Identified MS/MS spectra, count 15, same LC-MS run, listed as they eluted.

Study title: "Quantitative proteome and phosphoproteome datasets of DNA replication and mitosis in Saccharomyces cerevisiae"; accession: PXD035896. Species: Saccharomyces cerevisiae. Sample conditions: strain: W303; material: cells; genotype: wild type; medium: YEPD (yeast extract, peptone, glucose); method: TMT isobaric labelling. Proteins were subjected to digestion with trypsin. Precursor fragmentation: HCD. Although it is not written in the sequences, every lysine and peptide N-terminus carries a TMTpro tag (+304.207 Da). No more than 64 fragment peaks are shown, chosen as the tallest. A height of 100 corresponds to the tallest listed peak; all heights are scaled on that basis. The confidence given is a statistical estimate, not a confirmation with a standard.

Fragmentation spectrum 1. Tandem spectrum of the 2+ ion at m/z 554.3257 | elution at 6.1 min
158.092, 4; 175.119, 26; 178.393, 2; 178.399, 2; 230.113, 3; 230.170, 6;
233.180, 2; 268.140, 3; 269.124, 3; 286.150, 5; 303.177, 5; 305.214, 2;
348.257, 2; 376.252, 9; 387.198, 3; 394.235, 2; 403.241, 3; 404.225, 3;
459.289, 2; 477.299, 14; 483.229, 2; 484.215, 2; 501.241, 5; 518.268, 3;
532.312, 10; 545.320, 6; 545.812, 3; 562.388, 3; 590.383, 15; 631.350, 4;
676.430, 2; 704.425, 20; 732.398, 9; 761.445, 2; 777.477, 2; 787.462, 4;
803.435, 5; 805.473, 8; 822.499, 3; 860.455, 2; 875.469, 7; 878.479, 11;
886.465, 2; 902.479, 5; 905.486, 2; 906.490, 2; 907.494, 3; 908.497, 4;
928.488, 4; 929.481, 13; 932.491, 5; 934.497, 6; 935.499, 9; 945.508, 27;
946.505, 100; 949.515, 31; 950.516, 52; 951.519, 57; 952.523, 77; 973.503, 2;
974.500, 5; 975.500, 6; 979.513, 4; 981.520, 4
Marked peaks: 175.12 -> y1 +R | 303.18 -> y2 +Q | 404.23 -> y3 +T | 518.27 -> y4 +N | 631.35 -> y5 +L | 732.40 -> y6 +T | 376.25 -> b1 +A | 477.30 -> b2 +T | 590.38 -> b3 +L | 704.43 -> b4 +N | 805.47 -> b5 +T | 158.09 -> y1-NH3 | 286.15 -> y2-NH3 | 387.20 -> y3-NH3 | 501.24 -> y4-NH3 | 459.29 -> b2-H2O | 787.46 -> b5-H2O | 348.26 -> a1 | 562.39 -> a3 | 676.43 -> a4 | 777.48 -> a5 | 545.32 -> precursor-H2O++ | 545.81 -> precursor-NH3++ | 305.21 -> whole tag
Candidates:
1. ATLNTQR (confidence 99%)

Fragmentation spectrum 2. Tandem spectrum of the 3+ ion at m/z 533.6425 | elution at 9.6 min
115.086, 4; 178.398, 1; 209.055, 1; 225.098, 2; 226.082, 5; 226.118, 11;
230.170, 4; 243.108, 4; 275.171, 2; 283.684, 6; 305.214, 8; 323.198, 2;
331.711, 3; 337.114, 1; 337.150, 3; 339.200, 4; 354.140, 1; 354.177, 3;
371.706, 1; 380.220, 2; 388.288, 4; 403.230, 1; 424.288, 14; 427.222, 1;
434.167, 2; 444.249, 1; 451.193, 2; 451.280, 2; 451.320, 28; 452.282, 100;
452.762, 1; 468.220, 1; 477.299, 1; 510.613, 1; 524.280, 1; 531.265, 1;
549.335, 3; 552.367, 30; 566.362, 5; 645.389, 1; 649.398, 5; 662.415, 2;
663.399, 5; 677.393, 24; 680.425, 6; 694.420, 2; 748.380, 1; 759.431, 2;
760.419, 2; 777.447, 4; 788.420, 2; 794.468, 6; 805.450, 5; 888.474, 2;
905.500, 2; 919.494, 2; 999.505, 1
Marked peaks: 451.32 -> y1 +K | 552.37 -> y2 +T | 680.43 -> y3 +Q | 794.47 -> y4 +N | 452.28 -> b1 +F | 549.34 -> b2 +P | 677.39 -> b3 +Q | 805.45 -> b4 +Q | 919.49 -> b5 +N | 662.42 -> y3-H2O | 663.40 -> y3-NH3 | 331.71 -> y3-H2O++ | 777.45 -> y4-NH3 | 905.50 -> y5-NH3 | 452.76 -> y5-H2O++ | 788.42 -> b4-NH3 | 424.29 -> a1 | 649.40 -> a3 | 226.12 -> int. PQ | 243.11 -> int. QN | 354.18 -> int. PQQ | 468.22 -> int. PQQN | 305.21 -> whole tag
Candidates:
1. FPQQNQTK (confidence 99%)

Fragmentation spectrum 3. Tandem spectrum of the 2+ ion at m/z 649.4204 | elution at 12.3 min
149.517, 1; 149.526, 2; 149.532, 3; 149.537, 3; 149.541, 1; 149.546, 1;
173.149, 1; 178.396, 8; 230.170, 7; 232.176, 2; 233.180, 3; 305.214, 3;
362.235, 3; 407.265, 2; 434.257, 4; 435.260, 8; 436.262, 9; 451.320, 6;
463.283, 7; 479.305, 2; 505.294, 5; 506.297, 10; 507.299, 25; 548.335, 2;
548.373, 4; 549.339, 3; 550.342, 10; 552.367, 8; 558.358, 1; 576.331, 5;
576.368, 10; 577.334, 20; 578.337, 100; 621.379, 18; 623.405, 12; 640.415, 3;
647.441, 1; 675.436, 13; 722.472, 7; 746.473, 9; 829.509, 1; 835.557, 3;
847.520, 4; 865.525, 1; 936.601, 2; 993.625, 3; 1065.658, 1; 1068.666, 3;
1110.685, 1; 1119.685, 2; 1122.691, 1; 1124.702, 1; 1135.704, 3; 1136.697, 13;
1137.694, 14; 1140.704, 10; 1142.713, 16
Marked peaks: 451.32 -> y1 +K | 552.37 -> y2 +T | 623.41 -> y3 +A | 722.47 -> y4 +V | 835.56 -> y5 +I | 936.60 -> y6 +T | 362.24 -> b1 +G | 463.28 -> b2 +T | 576.37 -> b3 +I | 675.44 -> b4 +V | 746.47 -> b5 +A | 847.52 -> b6 +T | 558.36 -> b3-H2O | 829.51 -> b6-H2O | 548.37 -> a3 | 647.44 -> a4 | 640.42 -> precursor-H2O++ | 305.21 -> whole tag
Candidates:
1. GTIVATK (confidence 99%)

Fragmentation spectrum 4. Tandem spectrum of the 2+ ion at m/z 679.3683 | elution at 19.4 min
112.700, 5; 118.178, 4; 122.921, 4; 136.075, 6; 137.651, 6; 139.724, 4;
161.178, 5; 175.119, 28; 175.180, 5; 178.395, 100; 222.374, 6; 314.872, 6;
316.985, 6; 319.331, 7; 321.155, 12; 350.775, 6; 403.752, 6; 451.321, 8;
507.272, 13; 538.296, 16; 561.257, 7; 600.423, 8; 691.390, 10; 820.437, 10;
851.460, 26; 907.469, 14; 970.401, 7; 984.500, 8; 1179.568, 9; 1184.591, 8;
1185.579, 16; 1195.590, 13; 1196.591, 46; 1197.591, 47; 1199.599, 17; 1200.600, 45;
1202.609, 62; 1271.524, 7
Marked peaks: 175.12 -> y1 +R | 538.30 -> y4 +SLY | 851.46 -> y7 +LAE | 507.27 -> b2 +SD | 691.39 -> b4 +LA | 820.44 -> b5 +E | 907.47 -> b6 +S | 321.16 -> y2-NH3 | 136.08 -> immonium Y
Candidates:
1. SDLAESLYR (confidence 99%)

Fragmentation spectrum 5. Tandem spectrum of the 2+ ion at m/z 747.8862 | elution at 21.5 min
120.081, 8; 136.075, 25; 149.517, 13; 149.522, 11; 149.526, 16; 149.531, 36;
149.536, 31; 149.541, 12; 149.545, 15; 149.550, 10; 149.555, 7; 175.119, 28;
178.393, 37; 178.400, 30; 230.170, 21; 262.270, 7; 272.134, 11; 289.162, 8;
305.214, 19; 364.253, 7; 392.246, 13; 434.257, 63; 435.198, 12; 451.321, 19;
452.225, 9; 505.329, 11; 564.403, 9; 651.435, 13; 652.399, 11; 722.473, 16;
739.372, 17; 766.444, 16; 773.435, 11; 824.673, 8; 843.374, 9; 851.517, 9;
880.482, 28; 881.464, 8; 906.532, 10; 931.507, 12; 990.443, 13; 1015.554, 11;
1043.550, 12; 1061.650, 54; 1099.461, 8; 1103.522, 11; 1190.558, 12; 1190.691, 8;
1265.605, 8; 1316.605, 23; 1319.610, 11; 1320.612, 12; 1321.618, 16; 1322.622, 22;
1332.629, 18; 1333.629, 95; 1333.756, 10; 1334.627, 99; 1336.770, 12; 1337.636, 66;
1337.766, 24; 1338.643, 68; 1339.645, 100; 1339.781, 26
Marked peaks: 175.12 -> y1 +R | 289.16 -> y2 +N | 452.23 -> y3 +Y | 843.37 -> y6 +NNY | 990.44 -> y7 +F | 1103.52 -> y8 +L | 392.25 -> b1 +S | 505.33 -> b2 +L | 652.40 -> b3 +F | 766.44 -> b4 +N | 880.48 -> b5 +N | 1043.55 -> b6 +Y | 272.13 -> y2-NH3 | 435.20 -> y3-NH3 | 364.25 -> a1 | 1015.55 -> a6 | 739.37 -> precursor-NH3++ | 120.08 -> immonium F | 136.08 -> immonium Y | 305.21 -> whole tag
Candidates:
1. SLFNNYYNR (confidence 99%)

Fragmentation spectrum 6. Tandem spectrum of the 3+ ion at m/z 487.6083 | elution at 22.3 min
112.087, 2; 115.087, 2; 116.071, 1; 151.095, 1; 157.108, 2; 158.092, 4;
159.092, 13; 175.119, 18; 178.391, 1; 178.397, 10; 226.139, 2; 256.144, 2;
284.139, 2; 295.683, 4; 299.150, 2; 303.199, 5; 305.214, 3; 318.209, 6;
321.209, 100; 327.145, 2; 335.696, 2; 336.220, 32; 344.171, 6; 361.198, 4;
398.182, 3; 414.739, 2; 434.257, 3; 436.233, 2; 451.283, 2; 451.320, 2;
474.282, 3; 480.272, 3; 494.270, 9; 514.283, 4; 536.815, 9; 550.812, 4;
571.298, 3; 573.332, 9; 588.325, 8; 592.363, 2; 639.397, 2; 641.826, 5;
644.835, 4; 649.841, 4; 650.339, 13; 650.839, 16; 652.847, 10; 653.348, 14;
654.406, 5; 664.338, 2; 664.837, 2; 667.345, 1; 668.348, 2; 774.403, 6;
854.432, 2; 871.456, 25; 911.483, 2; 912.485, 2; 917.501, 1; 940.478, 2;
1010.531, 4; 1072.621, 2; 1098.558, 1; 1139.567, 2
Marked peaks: 175.12 -> y1 +R | 361.20 -> y2 +W | 474.28 -> y3 +I | 588.33 -> y4 +N | 774.40 -> y5 +W | 871.46 -> y6 +P | 436.23 -> y6++ | 514.28 -> y7++ +R | 434.26 -> b1 +E | 295.68 -> b2++ +R | 494.27 -> b5++ +PWN | 550.81 -> b6++ +I | 157.11 -> y1-H2O | 158.09 -> y1-NH3 | 344.17 -> y2-NH3 | 571.30 -> y4-NH3 | 854.43 -> y6-NH3 | 1010.53 -> y7-NH3 | 573.33 -> b2-NH3 | 335.70 -> b3-NH3++ | 398.18 -> int. PWN | 112.09 -> immonium R-NH3 | 159.09 -> immonium W | 305.21 -> whole tag
Candidates:
1. ERPWNIWR (confidence 99%)

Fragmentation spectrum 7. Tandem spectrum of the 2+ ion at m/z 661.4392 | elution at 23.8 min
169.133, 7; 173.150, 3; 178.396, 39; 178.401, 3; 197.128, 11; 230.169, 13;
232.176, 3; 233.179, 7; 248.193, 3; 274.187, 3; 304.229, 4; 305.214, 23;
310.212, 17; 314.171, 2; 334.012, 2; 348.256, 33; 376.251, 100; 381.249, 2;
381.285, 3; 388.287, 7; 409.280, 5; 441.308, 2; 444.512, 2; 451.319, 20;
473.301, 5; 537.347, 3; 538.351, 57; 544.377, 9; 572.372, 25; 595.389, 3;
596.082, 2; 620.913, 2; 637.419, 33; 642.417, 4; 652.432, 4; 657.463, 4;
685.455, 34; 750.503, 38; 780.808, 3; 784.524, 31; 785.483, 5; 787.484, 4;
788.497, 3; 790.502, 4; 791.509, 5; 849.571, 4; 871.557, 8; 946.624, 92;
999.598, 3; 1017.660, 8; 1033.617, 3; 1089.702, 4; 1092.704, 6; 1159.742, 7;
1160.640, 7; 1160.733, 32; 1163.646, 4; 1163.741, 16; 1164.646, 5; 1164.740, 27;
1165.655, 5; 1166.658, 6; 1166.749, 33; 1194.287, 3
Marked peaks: 451.32 -> y1 +K | 538.35 -> y2 +S | 637.42 -> y3 +V | 750.50 -> y4 +L | 849.57 -> y5 +V | 946.62 -> y6 +P | 376.25 -> b1 +A | 473.30 -> b2 +P | 572.37 -> b3 +V | 685.46 -> b4 +L | 784.52 -> b5 +V | 871.56 -> b6 +S | 348.26 -> a1 | 544.38 -> a3 | 657.46 -> a4 | 652.43 -> precursor-H2O++ | 169.13 -> int. PV-CO | 197.13 -> int. PV | 310.21 -> int. PVL | 409.28 -> int. PVLV | 305.21 -> whole tag
Candidates:
1. APVLVSK (confidence 99%)

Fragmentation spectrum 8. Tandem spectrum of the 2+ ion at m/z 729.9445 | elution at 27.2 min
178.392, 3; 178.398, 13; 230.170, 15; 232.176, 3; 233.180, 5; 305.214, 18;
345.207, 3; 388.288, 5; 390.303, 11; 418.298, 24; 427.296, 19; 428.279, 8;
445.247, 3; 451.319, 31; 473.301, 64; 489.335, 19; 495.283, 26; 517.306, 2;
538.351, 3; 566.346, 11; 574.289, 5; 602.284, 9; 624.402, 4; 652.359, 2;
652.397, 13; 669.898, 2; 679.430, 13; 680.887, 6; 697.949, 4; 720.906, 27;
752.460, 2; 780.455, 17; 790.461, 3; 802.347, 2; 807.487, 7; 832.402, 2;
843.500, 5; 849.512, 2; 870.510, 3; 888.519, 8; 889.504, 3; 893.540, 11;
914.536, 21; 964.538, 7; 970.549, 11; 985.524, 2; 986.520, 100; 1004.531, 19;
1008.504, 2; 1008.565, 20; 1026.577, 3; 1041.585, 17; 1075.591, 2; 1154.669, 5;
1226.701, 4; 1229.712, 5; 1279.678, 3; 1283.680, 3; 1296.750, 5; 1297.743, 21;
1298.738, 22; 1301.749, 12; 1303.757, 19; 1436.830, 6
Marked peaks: 451.32 -> y1 +K | 566.35 -> y2 +D | 679.43 -> y3 +L | 807.49 -> y4 +Q | 970.55 -> y5 +Y | 1041.59 -> y6 +A | 418.30 -> b1 +L | 489.34 -> b2 +A | 652.40 -> b3 +Y | 780.46 -> b4 +Q | 893.54 -> b5 +L | 1008.57 -> b6 +D | 790.46 -> y4-NH3 | 390.30 -> a1 | 624.40 -> a3 | 752.46 -> a4 | 305.21 -> whole tag
Candidates:
1. LAYQLDK (confidence 99%)

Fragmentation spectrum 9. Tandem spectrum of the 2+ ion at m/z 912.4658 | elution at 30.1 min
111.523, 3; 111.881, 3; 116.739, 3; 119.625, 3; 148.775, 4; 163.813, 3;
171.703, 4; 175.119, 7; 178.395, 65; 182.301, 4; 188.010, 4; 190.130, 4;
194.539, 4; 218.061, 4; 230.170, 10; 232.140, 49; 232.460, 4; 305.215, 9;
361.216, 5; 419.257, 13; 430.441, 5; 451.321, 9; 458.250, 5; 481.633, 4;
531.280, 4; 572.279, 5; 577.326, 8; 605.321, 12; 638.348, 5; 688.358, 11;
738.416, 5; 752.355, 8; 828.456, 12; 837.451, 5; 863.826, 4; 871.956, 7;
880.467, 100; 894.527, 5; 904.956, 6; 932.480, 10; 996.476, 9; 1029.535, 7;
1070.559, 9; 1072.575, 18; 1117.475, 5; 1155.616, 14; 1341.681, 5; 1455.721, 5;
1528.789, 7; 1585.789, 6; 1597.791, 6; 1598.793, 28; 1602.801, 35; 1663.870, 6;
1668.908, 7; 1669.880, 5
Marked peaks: 175.12 -> y1 +R | 232.14 -> y2 +G | 828.46 -> y8 | 1072.58 -> y10 +PF | 419.26 -> b1 +N | 605.32 -> b3 +GE | 752.36 -> b4 +M(ox) | 996.48 -> b6 +PF | 1155.62 -> y11-CH4SO | 1341.68 -> y13-CH4SO | 688.36 -> b4-CH4SO | 932.48 -> b6-CH4SO | 1029.54 -> b7-CH4SO | 1528.79 -> b12-CH4SO | 577.33 -> a3 | 880.47 -> precursor-CH4SO++ | 305.22 -> whole tag
Candidates:
1. NGEM(ox)PFPITVADGR (confidence 90%)

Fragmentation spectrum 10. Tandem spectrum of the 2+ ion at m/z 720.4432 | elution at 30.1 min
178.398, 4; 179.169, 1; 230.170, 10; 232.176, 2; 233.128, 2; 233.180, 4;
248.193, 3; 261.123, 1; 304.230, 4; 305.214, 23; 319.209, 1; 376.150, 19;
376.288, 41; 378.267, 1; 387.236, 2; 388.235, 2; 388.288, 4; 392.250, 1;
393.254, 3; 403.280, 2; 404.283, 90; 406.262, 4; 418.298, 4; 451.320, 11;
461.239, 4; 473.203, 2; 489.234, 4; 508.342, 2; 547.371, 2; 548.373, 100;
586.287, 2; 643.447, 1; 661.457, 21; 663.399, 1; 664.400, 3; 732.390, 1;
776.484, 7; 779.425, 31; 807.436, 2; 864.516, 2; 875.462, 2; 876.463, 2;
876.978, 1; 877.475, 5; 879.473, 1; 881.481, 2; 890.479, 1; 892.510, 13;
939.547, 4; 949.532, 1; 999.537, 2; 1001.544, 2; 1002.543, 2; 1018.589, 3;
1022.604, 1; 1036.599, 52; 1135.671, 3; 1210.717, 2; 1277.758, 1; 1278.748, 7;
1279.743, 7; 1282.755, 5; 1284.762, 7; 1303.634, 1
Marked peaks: 451.32 -> y1 +K | 548.37 -> y2 +P | 661.46 -> y3 +I | 776.48 -> y4 +D | 939.55 -> y5 +Y | 1036.60 -> y6 +P | 404.28 -> b1 +V | 664.40 -> b3 +PY | 779.43 -> b4 +D | 892.51 -> b5 +I | 643.45 -> y3-H2O | 1018.59 -> y6-H2O | 376.29 -> a1 | 864.52 -> a5 | 233.13 -> int. PY-CO | 261.12 -> int. PY | 376.15 -> int. PYD | 489.23 -> int. PYDI | 586.29 -> int. PYDIP | 305.21 -> whole tag
Candidates:
1. VPYDIPK (confidence 99%)

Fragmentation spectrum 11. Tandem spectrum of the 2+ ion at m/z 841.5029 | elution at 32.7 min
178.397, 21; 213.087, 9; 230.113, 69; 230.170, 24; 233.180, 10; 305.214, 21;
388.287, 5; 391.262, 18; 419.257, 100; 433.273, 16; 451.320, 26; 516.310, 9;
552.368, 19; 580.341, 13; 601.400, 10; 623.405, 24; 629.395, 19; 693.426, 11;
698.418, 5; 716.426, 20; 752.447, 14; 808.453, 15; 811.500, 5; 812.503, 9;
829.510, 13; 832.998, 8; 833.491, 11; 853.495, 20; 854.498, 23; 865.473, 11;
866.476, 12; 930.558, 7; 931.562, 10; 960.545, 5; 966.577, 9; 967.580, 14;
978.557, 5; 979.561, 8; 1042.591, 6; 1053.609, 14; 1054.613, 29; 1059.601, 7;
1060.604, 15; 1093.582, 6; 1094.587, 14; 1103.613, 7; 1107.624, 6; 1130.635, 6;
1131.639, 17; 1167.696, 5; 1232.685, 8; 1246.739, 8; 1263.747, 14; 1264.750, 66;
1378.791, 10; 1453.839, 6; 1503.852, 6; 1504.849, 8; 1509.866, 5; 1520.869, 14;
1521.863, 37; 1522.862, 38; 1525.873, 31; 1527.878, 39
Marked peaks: 451.32 -> y1 +K | 552.37 -> y2 +T | 623.41 -> y3 +A | 752.45 -> y4 +E | 853.50 -> y5 +T | 966.58 -> y6 +L | 1053.61 -> y7 +S | 1263.75 -> y9 +PL | 419.26 -> b1 +N | 516.31 -> b2 +P | 629.40 -> b3 +L | 716.43 -> b4 +S | 829.51 -> b5 +L | 930.56 -> b6 +T | 1059.60 -> b7 +E | 1130.64 -> b8 +A | 698.42 -> b4-H2O | 811.50 -> b5-H2O | 391.26 -> a1 | 601.40 -> a3 | 305.21 -> whole tag
Candidates:
1. NPLSLTEATK (confidence 99%)

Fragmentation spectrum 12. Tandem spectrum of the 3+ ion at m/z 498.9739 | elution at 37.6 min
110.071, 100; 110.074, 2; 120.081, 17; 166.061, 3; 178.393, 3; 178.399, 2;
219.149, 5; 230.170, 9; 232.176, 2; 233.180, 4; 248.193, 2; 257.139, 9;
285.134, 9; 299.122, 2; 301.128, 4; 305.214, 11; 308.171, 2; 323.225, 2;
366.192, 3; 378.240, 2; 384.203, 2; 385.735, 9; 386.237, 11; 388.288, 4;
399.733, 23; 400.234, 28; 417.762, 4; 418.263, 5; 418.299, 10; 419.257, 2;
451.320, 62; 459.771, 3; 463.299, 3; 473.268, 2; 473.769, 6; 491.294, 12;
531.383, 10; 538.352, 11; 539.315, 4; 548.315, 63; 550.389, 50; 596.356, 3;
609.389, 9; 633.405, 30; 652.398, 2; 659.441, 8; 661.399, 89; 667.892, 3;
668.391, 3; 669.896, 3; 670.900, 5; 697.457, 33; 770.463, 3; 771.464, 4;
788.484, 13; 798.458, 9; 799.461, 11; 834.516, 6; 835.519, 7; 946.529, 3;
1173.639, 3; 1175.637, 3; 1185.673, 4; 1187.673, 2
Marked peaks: 451.32 -> y1 +K | 550.39 -> y2 +V | 697.46 -> y3 +F | 834.52 -> y4 +H | 417.76 -> y4++ | 491.29 -> b1 +W | 548.32 -> b2 +G | 661.40 -> b3 +I | 798.46 -> b4 +H | 399.73 -> b4++ | 473.27 -> b5++ +F | 463.30 -> a1 | 633.41 -> a3 | 770.46 -> a4 | 257.14 -> int. HF-CO | 285.13 -> int. HF | 308.17 -> int. GIH | 384.20 -> int. HFV | 110.07 -> immonium H | 120.08 -> immonium F | 305.21 -> whole tag
Candidates:
1. WGIHFVK (confidence 99%)

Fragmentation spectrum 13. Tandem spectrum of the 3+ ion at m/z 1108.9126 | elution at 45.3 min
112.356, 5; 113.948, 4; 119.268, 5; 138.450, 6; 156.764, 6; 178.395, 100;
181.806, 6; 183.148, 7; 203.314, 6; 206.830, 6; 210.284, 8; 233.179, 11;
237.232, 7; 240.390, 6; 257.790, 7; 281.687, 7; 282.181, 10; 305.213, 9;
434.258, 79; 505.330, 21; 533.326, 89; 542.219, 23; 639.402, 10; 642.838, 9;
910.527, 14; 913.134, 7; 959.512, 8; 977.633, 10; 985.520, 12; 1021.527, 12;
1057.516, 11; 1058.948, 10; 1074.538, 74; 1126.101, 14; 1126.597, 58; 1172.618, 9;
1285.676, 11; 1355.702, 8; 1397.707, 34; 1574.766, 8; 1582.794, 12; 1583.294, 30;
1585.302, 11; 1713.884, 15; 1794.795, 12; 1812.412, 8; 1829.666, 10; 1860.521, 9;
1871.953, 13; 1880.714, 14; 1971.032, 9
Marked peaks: 639.40 -> y3 +STK | 910.53 -> y5 +RD | 1172.62 -> y7 +FD | 985.52 -> y15++ | 1126.10 -> y18++ +PLA | 434.26 -> b1 +E | 533.33 -> b2 +V | 959.51 -> b6 | 1074.54 -> b7 +D | 1355.70 -> b10 +PLA | 1057.52 -> b7-NH3 | 505.33 -> a2 | 282.18 -> int. PLA | 542.22 -> int. PSNQD | 305.21 -> whole tag
Candidates:
1. EVPSNQDPLAVSASNLPEFDRDSTK (confidence 90%)

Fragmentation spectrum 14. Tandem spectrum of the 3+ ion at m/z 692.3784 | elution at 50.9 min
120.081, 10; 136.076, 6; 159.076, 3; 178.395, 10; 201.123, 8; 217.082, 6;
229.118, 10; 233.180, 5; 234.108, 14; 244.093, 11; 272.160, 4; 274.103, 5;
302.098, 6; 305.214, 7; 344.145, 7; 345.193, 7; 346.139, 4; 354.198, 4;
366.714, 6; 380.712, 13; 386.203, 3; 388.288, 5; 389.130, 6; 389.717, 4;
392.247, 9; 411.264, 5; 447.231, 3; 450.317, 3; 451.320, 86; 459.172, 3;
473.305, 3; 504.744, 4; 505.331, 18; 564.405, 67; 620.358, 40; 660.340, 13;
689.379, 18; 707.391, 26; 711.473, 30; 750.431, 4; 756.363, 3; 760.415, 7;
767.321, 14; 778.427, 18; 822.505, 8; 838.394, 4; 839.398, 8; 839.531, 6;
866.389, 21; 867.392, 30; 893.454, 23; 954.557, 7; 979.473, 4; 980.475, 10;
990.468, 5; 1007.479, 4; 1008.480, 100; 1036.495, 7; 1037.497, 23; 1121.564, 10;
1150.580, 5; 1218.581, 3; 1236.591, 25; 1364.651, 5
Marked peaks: 451.32 -> y1 +K | 564.41 -> y2 +I | 711.47 -> y3 +F | 839.53 -> y4 +Q | 954.56 -> y5 +D | 392.25 -> b1 +S | 505.33 -> b2 +I | 620.36 -> b3 +D | 707.39 -> b4 +S | 778.43 -> b5 +A | 893.45 -> b6 +D | 1008.48 -> b7 +D | 1121.56 -> b8 +L | 1236.59 -> b9 +D | 1364.65 -> b10 +Q | 822.51 -> y4-NH3 | 689.38 -> b4-H2O | 760.42 -> b5-H2O | 990.47 -> b7-H2O | 1218.58 -> b9-H2O | 750.43 -> a5 | 159.08 -> int. SA | 201.12 -> int. ID-CO | 229.12 -> int. ID | 244.09 -> int. DQ | 274.10 -> int. DSA | 302.10 -> int. ADD | 344.15 -> int. DDL | 389.13 -> int. DSAD | 459.17 -> int. DDLD | 120.08 -> immonium F | 305.21 -> whole tag
Candidates:
1. SIDSADDLDQFIK (confidence 99%)

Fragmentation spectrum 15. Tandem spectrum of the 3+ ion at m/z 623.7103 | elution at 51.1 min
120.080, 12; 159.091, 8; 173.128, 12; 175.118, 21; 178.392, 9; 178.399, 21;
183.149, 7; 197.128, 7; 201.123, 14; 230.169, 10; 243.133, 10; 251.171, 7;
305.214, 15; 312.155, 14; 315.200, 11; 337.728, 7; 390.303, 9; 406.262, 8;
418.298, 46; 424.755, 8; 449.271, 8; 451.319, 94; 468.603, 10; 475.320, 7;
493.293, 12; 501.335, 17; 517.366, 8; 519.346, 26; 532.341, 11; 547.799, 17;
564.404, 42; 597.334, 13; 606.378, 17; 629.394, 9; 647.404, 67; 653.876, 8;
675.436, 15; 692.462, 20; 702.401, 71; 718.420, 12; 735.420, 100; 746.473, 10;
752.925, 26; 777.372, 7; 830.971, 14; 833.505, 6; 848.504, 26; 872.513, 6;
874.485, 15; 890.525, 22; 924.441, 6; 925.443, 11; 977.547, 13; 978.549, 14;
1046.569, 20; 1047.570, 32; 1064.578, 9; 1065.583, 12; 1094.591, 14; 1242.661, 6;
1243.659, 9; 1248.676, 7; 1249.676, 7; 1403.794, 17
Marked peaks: 451.32 -> y1 +K | 564.40 -> y2 +L | 692.46 -> y3 +Q | 406.26 -> b1 +T | 493.29 -> b2 +S | 606.38 -> b3 +L | 735.42 -> b4 +E | 848.50 -> b5 +L | 977.55 -> b6 +E | 1064.58 -> b7 +S | 675.44 -> y3-NH3 | 1046.57 -> b7-H2O | 305.21 -> whole tag | 978.55 -> b6 iso1
Candidates:
1. TSLELESLQLK (confidence 99%)